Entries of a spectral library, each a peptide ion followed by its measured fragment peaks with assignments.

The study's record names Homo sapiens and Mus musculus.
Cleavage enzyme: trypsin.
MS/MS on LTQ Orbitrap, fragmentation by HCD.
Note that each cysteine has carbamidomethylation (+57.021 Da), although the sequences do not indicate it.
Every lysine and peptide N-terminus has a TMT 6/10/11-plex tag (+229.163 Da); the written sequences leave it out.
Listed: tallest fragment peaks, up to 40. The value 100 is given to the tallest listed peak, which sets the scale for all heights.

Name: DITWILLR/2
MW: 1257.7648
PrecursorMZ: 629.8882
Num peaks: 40
120.081 14
158.092 16 y1-NH3
159.091 26 immonium W
175.119 91 y1
178.347 17
184.097 19
199.180 11
230.170 66 intact tag
247.128 16
248.181 10
271.176 19 y2-NH3
288.203 10 y2
343.254 18
345.198 35 b1
362.156 10
376.276 24
401.218 10 internal ITW
401.287 9 y3
430.287 12 a2
456.338 13
458.282 24 b2
541.320 12 b3-H2O
559.330 58 b3
570.380 49
655.469 12
683.464 29
700.449 13 y5
717.414 22 a4
727.398 18 b4-H2O
745.409 100 b4
796.548 10
801.497 22 y6
858.492 79 b5
864.975 10
865.473 16
914.580 62 y7
971.576 31 b6
1029.608 16
1100.643 75
1104.651 29
Confidence in the match: secure

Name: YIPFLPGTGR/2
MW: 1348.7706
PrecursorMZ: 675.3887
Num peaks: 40
110.071 6
120.080 6 immonium F
136.075 48 immonium Y
175.118 11 y1
178.345 6
178.352 6
217.133 5
230.170 56 intact tag
245.128 8
251.102 6
302.668 10
310.139 7
365.238 21 a1
376.275 7
379.161 8
393.233 49 b1
427.229 7
450.255 6
470.235 11 y5-NH3
478.322 8 a2
487.261 12 y5
506.317 20 b2
507.276 100
604.328 15
750.437 7 b4
751.440 10
844.465 22 y8
845.468 40
864.524 7
913.460 10
914.464 17
958.553 13
982.481 6
983.485 17
1000.492 6
1001.495 13
1072.567 5
1121.615 8
1192.651 15
1195.660 21
Confidence in the match: secure

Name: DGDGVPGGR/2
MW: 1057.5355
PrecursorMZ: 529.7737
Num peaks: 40
110.071 3
112.087 5 immonium R-NH3
115.087 3
155.082 9 internal PG
158.092 12 y1-NH3
172.108 7
175.119 30 y1
188.160 3
212.103 11 internal PGG
215.114 5 y2-NH3
229.129 17
230.170 17 intact tag
232.140 3 y2
248.181 4
272.135 10 y3-NH3
273.212 5
326.182 20
345.198 15 b1
352.161 5
369.188 67 y4-NH3
386.215 39 y4
402.219 4 b2
419.246 3
445.261 6
485.283 4 y5
517.246 60 b3
520.770 6 precursor-H2O 2+
542.304 100 y6
574.267 70 b4
645.341 63 a5
657.331 3 y7
673.335 51 b5
714.352 50 y8
827.409 5 b7
829.378 9
883.392 5
886.401 4
900.416 27
901.415 28
903.425 17
Confidence in the match: secure

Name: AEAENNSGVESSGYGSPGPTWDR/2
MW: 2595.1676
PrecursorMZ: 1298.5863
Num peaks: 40
155.081 11 internal PG
159.091 9 immonium W
175.118 71 y1
178.350 28
188.159 9
230.170 82 intact tag
273.212 30 a1
301.207 43 b1
335.170 19
353.181 9 internal PGPT
402.255 33 a2
430.250 100 b2
473.291 15 a3
500.212 10 internal PTWD
501.286 37 b3
602.333 19 a4
630.328 46 b4
654.286 15 internal PGPTWD
657.298 9 y5-NH3
671.312 10
674.323 12 y5
716.376 11 a5
744.371 26 b5
768.363 11
811.370 21 y7-NH3
828.396 42 y7
858.413 30 b6
915.429 9 y8
917.448 9 a7
945.445 14 b7
972.449 13 y9
1002.466 25 b8
1073.538 12 a9
1101.534 12 b9
1192.532 10 y11
1279.562 9 y12
1366.594 15 y13
1367.597 23 y13 M+1
1496.635 10
1652.727 9
Confidence in the match: secure

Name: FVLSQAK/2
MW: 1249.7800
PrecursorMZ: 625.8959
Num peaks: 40
173.149 7
175.118 4
178.351 7
186.152 6
188.159 5
230.169 100 intact tag
230.176 6
349.243 28 a1
376.275 32 y1
377.238 73 b1
423.234 7
447.312 28 y2
476.306 61 b2
502.277 12
502.478 16
502.679 11
502.880 5
514.317 5
558.344 6 y3-NH3
561.395 7 a3
575.370 17 y3
589.390 35 b3
617.383 4 precursor-NH3 2+
658.411 5 b4-H2O
662.402 53 y4
676.421 20 b4
693.448 7
775.486 43 y5
786.469 9 b5-H2O
804.479 21 b5
829.459 7
874.554 30 y6
875.516 11 b6
893.526 6
1021.622 16
1078.645 5
1092.661 30
1095.667 37
1096.569 4
1097.566 5
Confidence in the match: secure